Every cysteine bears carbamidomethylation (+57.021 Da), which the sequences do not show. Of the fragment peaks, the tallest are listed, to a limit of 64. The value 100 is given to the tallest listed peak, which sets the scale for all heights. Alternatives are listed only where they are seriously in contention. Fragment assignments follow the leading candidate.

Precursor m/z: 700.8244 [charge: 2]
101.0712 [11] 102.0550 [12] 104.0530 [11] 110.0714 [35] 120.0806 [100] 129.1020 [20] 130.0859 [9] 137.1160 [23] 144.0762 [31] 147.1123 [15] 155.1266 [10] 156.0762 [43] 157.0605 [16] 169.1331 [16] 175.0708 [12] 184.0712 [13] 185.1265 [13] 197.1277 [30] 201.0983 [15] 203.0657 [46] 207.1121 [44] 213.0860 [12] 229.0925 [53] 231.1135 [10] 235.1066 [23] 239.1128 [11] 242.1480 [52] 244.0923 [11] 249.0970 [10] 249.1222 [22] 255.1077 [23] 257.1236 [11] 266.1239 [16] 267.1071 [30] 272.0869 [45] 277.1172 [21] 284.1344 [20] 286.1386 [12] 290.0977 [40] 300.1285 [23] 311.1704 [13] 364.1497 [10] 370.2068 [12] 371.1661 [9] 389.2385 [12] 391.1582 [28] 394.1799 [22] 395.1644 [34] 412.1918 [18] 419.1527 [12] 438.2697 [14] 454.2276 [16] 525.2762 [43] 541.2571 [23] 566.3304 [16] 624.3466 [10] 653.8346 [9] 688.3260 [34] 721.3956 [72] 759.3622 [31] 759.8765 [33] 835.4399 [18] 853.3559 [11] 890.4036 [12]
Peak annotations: 156.0762 y1 +H, 284.1344 y2 +Q, 412.1918 y3 +Q, 525.2762 y4 +L, 624.3466 y5 +V, 721.3956 y6 +P, 835.4399 y7 +N, 203.0657 b2 +SD, 290.0977 b3 +S, 266.1239 y2-H2O, 267.1071 y2-NH3, 394.1799 y3-H2O, 395.1644 y3-NH3, 272.0869 b3-H2O, 419.1527 b4-H2O, 175.0708 a2, 311.1704 int(NPV), 364.1497 int(SFE), 370.2068 int(LQQ), 391.1582 int(FEN), 438.2697 int(PVLQ), 566.3304 int(PVLQQ), 101.0712 imm. Q, 102.0550 imm. E, 110.0714 imm. H, 120.0806 imm. F
Top hit: SDSFENPVLQQH
Posterior probability: 99%
Modified residues: none
Molecular formula: C60H89N17O22
Calculated mass: 1399.6368 Da
Precursor mass error: -1.8 ppm
Share of listed intensity explained: 49%
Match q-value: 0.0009
Species: Homo sapiens
Neutral mass: 1399.634 Da
Peptide ends: one end was not made by the enzyme
Residues whose order the peaks leave open: S1-D2, F4-E5

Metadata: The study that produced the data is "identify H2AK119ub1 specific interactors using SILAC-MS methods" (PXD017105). The sample was obtained from Homo sapiens. The study seeks nuclear proteins that bind specifically to nucleosomes carrying H2A lysine 119 monoubiquitination. Immobilised unmodified H2A or H2AK119ub1 mononucleosomes were incubated with SILAC light or heavy 293T nuclear extracts, and the pull-downs were combined and analysed in forward and label-swapped reverse experiments, each in duplicate. The sample: strain: HEK293T; material: nuclear extract pull-down; extract: mononucleosome pull-down, in-gel digest; bait: H2AK119ub1 mononucleosome and unmodified H2A mononucleosome mixed. enzyme=trypsin. Acquired on Q Exactive with HCD.